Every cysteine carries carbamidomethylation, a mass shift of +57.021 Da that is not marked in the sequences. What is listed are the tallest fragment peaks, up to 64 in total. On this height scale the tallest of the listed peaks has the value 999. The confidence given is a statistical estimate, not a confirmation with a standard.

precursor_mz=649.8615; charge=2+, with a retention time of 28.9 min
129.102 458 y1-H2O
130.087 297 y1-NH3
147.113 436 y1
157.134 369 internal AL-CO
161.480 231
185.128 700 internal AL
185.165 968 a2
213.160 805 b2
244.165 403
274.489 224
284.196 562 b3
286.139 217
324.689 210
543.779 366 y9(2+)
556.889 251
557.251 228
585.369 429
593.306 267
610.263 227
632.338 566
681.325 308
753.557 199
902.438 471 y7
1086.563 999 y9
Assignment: IVALTHEEMKK
Posterior probability: 90%
Lower-ranked matches: none in contention
Mods: none
Molecular formula: C57H99N15O17S
Mass error: +1.6 ppm
Source protein: Methionine aminopeptidase (map, A0ABM5M3L0)
Organism: Bacillus atrophaeus
Observed mass: 1297.708 Da
Order taken from the database: I1-V2, T5-K10

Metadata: Material from Bacillus atrophaeus ATCC 9372 was analysed. Conditions of this sample: strain: ATCC 9372; material: spores; extract: SDS-PAGE single band, trypsin digest. Digest: trypsin. These spectra were measured on Q Exactive HF.